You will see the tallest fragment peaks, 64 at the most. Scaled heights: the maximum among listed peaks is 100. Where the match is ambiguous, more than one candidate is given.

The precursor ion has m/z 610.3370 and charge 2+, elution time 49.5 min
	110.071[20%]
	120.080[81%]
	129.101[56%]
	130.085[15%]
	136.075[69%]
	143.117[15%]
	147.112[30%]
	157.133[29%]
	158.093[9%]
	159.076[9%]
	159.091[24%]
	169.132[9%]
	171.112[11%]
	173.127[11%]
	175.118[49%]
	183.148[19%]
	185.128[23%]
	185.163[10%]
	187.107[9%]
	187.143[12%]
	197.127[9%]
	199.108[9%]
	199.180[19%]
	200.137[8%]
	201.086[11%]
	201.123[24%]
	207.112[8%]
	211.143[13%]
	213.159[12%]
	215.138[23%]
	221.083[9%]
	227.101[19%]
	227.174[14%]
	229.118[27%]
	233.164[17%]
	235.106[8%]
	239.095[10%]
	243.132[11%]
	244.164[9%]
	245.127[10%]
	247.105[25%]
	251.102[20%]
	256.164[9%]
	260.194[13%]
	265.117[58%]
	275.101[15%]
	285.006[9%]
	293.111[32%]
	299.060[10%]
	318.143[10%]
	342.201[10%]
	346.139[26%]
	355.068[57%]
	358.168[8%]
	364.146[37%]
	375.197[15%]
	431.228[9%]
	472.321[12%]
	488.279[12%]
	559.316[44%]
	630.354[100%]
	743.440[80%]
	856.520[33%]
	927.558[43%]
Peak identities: y1 +R at 175.118 | y3 +AE at 375.197 | y4 +L at 488.279 | y5 +A at 559.316 | y6 +A at 630.354 | y7 +L at 743.440 | y8 +L at 856.520 | y9 +A at 927.558 | b2 +EY at 293.111 | b3 +A at 364.146 | y1-NH3 at 158.093 | y3-NH3 at 358.168 | b2-H2O at 275.101 | b3-H2O at 346.139 | a2 at 265.117 | int AL-CO at 157.133 | int AL at 185.128 | int LL-CO at 199.180 | int AE at 201.086 | int YA-CO at 207.112 | int LL at 227.174 | int YA at 235.106 | int LAA at 256.164 | immonium Y at 136.075
Hits:
- EYALLAALAER: very strong, 99%
Monoisotopic mass: 1218.6608 Da
Matched intensity: 51%
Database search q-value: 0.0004

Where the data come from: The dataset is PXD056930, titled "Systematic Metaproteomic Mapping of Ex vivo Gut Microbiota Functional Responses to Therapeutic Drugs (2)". The sample: organism: human gut metagenome; material: feces (ex vivo cultured gut microbiota). Cleavage enzyme: trypsin. MS/MS on Orbitrap Exploris 480, fragmentation by HCD.